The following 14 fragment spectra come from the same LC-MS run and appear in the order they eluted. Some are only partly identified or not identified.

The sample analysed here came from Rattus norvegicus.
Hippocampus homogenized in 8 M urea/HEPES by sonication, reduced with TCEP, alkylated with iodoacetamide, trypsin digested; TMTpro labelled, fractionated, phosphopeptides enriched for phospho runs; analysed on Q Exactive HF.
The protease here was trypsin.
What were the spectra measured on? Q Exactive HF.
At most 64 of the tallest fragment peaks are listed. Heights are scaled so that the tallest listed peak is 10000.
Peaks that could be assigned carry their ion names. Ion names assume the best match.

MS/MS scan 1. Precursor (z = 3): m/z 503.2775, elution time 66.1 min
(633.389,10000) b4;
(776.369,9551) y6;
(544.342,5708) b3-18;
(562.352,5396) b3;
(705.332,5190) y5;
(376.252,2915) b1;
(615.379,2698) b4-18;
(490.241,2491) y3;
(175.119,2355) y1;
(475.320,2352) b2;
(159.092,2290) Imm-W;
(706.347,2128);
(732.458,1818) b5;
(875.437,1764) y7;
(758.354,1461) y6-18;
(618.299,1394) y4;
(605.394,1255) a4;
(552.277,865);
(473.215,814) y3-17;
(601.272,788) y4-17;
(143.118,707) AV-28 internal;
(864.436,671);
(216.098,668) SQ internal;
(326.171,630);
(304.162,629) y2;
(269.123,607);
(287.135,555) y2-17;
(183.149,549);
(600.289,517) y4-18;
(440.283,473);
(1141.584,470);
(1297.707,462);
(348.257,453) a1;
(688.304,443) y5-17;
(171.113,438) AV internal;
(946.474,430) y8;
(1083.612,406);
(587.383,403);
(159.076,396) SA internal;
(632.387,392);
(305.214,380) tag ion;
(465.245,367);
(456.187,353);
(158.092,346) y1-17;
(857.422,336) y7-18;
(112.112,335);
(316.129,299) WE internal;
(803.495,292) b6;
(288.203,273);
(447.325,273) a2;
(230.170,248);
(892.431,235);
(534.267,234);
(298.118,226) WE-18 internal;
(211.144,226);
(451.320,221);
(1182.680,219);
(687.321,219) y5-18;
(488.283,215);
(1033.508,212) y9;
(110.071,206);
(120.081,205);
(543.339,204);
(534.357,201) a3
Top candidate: (tmtpro)-AVSAVASQWER 99%
Modified residues: a TMTpro tag on the N-terminus

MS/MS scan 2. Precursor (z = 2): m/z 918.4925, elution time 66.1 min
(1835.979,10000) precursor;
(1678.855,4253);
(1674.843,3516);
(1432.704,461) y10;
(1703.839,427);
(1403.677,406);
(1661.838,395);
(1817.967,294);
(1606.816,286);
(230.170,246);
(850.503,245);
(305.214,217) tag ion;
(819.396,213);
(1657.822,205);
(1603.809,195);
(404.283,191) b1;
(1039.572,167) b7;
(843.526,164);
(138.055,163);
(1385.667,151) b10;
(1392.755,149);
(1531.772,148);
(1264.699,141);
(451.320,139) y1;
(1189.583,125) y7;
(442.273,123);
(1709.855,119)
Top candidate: (tmtpro)-VGSVLQEGC(cam)EK(tmtpro) with a sodium ion in place of a proton (+21.982 Da) (unlocalised) 40%

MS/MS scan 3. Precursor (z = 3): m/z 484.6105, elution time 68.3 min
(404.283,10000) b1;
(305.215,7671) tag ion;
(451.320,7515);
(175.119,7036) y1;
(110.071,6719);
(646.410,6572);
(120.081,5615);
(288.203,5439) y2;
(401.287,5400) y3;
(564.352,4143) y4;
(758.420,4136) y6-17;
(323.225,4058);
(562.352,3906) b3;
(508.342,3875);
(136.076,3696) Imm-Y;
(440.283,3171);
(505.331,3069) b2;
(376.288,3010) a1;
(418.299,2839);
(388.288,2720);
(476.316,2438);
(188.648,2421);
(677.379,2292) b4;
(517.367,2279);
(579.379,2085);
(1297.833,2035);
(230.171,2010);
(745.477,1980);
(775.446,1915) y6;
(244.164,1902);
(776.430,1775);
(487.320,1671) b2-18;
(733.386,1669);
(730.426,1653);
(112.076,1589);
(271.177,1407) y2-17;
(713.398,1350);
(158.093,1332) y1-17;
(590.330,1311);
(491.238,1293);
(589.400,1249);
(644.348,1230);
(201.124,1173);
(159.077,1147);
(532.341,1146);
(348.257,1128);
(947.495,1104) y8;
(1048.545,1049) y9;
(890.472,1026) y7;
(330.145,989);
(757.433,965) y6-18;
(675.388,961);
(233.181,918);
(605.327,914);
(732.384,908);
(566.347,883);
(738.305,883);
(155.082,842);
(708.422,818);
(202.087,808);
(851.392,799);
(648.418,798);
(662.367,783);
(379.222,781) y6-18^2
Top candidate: (tmtpro)-VTGDQT(-h2o)YLLR 90%
Modified residues: a TMTpro tag on the N-terminus and dehydration on T6

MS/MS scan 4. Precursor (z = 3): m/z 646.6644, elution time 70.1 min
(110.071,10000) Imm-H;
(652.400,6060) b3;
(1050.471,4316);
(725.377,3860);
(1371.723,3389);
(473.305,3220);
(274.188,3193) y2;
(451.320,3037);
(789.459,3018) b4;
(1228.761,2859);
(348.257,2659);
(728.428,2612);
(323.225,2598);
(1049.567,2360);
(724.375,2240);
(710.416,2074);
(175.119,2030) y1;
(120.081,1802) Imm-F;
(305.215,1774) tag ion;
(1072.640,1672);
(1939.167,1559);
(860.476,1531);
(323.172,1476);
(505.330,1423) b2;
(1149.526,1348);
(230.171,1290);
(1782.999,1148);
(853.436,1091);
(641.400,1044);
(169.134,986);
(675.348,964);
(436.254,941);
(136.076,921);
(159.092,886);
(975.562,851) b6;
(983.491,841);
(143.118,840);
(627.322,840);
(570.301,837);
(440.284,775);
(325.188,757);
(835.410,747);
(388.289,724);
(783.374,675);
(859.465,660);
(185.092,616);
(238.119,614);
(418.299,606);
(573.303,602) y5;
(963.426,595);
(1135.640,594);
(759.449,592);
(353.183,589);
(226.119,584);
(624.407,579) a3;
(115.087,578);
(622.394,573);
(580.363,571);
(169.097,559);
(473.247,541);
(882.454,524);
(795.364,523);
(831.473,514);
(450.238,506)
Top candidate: (tmtpro)-SLFHVSMEESPDVR as its M+1 isotope 99%
Modified residues: a TMTpro tag on the N-terminus

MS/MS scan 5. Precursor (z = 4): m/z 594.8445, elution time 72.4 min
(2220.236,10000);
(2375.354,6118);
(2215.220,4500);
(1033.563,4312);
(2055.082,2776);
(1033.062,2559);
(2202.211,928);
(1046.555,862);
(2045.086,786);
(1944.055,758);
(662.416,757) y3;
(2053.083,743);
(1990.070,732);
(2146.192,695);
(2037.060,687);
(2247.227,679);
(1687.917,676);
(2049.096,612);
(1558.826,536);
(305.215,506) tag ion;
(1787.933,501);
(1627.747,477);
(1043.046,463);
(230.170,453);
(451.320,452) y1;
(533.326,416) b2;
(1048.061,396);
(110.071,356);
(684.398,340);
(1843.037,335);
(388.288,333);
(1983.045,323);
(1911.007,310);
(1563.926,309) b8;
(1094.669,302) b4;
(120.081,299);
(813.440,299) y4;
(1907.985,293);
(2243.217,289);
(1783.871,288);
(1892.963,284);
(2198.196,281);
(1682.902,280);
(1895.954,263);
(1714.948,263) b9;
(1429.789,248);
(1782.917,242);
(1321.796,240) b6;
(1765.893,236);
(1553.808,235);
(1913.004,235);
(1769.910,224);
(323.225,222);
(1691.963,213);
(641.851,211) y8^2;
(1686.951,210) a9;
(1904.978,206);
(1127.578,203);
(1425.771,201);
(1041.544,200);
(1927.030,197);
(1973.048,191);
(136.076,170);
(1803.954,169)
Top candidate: (tmtpro)-LDK(tmtpro)ELNIEEPNK(tmtpro) and a sodium ion in place of a proton (+21.982 Da), position not fixed by the fragments 40%

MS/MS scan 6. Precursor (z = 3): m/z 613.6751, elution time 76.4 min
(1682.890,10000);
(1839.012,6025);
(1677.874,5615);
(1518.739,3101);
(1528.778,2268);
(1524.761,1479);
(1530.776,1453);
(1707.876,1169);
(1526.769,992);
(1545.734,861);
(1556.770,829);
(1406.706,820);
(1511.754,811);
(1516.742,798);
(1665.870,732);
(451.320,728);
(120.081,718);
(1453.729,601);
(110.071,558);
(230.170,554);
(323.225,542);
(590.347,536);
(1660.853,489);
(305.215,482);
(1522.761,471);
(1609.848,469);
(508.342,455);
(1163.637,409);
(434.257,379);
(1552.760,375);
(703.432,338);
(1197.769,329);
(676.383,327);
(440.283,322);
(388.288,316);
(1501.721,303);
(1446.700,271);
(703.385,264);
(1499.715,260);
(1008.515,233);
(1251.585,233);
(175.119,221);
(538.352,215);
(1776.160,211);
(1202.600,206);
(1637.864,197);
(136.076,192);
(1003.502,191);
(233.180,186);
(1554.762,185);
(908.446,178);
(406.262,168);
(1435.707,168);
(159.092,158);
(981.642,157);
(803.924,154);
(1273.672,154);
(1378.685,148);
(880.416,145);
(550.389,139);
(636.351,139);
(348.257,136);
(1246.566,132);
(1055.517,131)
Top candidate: no peptide assigned

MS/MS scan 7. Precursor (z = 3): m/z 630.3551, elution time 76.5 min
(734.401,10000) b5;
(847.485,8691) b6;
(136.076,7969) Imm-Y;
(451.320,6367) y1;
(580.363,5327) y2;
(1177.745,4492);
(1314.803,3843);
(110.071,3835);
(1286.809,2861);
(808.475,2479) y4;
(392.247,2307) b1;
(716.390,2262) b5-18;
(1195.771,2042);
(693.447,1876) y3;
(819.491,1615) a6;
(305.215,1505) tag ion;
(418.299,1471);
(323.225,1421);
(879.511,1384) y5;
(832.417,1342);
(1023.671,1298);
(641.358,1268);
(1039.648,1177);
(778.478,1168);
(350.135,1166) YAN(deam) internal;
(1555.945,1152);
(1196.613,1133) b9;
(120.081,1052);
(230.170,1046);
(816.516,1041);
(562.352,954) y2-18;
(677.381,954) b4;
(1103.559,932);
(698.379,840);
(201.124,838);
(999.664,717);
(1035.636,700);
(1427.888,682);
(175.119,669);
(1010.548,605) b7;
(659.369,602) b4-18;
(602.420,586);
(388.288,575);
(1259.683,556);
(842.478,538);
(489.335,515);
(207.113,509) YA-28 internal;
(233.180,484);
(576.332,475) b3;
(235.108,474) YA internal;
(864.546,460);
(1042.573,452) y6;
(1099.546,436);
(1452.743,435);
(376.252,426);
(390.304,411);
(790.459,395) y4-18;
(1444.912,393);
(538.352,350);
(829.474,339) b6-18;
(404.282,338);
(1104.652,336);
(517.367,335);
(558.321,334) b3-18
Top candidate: (tmtpro)-SPSTGLYAN(deam)LEK(tmtpro) 99%
Modified residues: a TMTpro tag on the N-terminus, deamidation on N9 and a TMTpro tag on K12

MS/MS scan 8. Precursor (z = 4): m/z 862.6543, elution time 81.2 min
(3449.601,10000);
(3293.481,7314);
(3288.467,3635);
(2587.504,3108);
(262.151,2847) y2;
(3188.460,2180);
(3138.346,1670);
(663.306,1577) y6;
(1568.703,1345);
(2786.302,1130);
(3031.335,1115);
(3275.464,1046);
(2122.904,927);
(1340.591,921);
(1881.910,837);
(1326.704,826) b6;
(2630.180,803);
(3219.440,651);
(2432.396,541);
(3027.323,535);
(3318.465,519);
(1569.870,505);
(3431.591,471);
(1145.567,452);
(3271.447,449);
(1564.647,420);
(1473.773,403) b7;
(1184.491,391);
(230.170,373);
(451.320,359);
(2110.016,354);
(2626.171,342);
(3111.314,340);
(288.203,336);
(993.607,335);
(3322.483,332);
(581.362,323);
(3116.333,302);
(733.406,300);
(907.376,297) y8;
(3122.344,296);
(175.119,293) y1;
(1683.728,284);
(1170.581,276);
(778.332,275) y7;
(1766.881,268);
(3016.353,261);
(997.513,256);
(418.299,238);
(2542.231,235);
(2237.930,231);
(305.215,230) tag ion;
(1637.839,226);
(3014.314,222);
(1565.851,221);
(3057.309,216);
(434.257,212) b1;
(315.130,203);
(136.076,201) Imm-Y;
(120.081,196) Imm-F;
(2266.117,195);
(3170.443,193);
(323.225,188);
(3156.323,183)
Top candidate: (tmtpro)-ESK(tmtpro)EEDFYEDLDRFEEN(deam)GTQDSR 90%
Modified residues: a TMTpro tag on the N-terminus, a TMTpro tag on K3 and deamidation on N17

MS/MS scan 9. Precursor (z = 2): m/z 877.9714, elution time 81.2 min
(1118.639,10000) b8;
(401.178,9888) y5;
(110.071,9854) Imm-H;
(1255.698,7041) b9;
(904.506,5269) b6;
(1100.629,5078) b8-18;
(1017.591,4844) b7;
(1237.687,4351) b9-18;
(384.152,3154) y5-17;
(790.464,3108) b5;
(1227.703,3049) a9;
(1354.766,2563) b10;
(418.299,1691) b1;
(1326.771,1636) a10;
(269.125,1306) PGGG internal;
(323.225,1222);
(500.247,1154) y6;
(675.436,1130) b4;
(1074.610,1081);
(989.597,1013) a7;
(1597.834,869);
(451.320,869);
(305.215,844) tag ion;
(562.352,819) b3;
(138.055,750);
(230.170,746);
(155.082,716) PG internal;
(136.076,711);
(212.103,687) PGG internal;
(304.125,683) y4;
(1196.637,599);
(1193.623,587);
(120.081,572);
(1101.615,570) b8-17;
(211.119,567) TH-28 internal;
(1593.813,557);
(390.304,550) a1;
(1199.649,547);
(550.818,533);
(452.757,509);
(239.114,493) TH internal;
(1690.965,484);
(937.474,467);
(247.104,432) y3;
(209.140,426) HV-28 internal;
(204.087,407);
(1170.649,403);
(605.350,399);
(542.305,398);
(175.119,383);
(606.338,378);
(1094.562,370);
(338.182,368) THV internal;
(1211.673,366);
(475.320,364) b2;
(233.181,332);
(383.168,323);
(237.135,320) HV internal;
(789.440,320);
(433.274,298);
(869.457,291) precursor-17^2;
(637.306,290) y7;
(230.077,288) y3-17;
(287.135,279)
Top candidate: (tmtpro)-IGSLDNITHVPGGGN 99%
Modified residues: a TMTpro tag on the N-terminus

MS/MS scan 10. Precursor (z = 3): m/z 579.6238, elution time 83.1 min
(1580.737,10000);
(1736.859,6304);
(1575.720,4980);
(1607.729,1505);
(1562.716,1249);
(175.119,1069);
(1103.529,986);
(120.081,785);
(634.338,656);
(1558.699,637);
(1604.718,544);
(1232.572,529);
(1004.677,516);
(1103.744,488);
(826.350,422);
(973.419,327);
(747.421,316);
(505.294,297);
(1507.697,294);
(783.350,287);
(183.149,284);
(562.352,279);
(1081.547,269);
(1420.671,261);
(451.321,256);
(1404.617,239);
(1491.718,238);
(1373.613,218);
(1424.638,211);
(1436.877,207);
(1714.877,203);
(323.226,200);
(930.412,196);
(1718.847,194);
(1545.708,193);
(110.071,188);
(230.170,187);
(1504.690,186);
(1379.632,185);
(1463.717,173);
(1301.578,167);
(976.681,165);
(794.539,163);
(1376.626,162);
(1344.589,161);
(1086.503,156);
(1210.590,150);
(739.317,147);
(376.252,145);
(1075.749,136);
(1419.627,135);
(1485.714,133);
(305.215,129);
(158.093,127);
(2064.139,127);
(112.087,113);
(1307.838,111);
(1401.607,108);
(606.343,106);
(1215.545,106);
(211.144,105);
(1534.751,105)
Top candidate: unassigned

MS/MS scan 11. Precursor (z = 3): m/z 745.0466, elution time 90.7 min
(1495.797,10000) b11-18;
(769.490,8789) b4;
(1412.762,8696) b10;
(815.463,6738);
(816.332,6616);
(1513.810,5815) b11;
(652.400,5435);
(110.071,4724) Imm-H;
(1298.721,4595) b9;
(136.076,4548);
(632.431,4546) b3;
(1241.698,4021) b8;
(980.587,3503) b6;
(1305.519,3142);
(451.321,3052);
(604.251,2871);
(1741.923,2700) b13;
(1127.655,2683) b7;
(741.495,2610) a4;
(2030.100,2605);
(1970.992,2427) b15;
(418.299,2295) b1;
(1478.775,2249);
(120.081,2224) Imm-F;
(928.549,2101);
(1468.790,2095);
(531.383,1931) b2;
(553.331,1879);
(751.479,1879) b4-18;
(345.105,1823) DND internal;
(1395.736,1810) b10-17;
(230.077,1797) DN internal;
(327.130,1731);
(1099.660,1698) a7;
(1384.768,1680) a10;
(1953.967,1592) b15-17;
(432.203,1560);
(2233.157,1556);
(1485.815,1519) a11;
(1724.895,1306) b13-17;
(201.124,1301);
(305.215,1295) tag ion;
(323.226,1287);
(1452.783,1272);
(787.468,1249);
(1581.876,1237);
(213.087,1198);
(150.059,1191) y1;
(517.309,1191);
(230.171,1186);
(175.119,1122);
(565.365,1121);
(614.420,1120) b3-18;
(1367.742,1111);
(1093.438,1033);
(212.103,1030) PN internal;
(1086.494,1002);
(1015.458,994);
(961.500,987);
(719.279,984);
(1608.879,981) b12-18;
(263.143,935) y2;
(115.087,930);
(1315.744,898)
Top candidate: (tmtpro)-IITHPNFNGNTLDNDIM 99%
Modified residues: a TMTpro tag on the N-terminus

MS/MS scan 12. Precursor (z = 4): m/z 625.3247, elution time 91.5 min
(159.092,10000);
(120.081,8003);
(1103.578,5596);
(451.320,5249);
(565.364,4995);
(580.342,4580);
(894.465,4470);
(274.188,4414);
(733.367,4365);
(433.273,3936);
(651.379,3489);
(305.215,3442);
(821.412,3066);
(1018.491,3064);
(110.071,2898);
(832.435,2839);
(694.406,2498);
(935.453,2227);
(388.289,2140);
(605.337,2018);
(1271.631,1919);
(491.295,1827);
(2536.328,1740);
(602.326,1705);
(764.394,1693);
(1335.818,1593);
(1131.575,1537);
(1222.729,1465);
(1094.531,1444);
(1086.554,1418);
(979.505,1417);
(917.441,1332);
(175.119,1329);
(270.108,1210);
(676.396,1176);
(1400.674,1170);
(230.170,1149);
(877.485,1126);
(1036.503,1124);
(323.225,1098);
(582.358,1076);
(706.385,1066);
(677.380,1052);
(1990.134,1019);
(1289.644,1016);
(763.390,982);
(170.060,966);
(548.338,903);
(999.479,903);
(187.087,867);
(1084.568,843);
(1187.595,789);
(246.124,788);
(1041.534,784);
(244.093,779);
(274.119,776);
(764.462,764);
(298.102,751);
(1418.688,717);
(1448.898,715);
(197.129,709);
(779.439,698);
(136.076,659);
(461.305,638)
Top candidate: no peptide assigned

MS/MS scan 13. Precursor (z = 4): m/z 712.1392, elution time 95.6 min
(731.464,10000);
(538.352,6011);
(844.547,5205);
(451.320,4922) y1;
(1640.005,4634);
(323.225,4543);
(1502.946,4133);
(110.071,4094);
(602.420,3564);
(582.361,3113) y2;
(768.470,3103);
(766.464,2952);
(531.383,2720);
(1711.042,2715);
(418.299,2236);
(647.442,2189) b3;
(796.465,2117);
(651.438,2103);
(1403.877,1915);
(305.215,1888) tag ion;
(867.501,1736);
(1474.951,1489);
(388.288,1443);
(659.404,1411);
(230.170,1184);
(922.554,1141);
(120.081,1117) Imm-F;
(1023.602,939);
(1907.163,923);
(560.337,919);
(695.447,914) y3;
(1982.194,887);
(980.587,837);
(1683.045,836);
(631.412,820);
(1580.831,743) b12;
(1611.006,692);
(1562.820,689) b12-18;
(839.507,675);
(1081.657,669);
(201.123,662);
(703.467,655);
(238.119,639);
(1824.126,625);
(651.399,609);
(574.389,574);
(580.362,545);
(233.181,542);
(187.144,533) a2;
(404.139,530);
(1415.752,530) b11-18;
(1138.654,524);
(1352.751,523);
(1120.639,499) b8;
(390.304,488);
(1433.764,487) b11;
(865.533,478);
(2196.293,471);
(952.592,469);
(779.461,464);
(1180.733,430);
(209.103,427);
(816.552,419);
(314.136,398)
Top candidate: TLK(tmtpro)PGTMSPESFLEEAQIMK(tmtpro) 90%
Modified residues: a TMTpro tag on K3 and a TMTpro tag on K20

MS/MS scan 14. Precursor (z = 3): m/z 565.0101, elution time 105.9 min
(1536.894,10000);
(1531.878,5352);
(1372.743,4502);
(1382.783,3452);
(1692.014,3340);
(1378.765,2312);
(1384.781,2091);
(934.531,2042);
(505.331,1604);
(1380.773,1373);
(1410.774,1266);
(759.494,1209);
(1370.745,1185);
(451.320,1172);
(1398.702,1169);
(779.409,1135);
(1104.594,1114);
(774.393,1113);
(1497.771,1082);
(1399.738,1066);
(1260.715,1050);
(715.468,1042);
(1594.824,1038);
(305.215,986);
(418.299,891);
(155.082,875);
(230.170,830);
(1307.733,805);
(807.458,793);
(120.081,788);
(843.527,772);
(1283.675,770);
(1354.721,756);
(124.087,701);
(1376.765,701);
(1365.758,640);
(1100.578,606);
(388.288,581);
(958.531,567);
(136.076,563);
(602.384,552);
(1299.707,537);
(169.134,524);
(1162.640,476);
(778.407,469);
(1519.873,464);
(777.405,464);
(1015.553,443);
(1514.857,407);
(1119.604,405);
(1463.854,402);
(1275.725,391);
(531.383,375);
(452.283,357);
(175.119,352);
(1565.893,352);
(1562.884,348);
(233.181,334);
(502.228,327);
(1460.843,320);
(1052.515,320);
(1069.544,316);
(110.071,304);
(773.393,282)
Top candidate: unknown